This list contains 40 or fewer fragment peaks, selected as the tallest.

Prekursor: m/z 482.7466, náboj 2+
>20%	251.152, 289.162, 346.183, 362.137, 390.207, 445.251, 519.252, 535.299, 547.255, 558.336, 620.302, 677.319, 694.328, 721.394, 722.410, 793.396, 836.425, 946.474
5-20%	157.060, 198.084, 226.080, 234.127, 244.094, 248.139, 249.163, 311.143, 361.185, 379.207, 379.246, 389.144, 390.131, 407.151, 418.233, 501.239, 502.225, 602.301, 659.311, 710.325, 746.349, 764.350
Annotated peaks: 289.162 y(2) +NR, 346.183 y(3) +G, 445.251 y(4) +V, 558.336 y(5) +L, 721.394 y(6) +Y, 836.425 y(7) +D, 244.094 b(2) +QD, 407.151 b(3) +Y, 226.080 b(2)-H2O, 389.144 b(3)-H2O, 390.131 b(3)-NH3, 502.225 b(4)-H2O, 659.311 b(6)-NH3
Candidates, best first:
1. QDYLVGNR (0.99)
PTMs: none
Chemical formula: C41H65N13O14
Monoisotopic mass: 963.4774 Da
Error: +1.3 ppm
Bonds covered: 6 of 7
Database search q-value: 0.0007
Measured neutral mass: 963.479 Da
Peptide ends: one end was not made by the enzyme

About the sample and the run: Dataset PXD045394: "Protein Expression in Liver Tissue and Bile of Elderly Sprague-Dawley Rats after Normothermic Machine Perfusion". Organism: Rattus norvegicus. The sample: strain: Sprague-Dawley; material: liver tissue. Enzymatic digestion was performed using trypsin. Data acquired on impact II.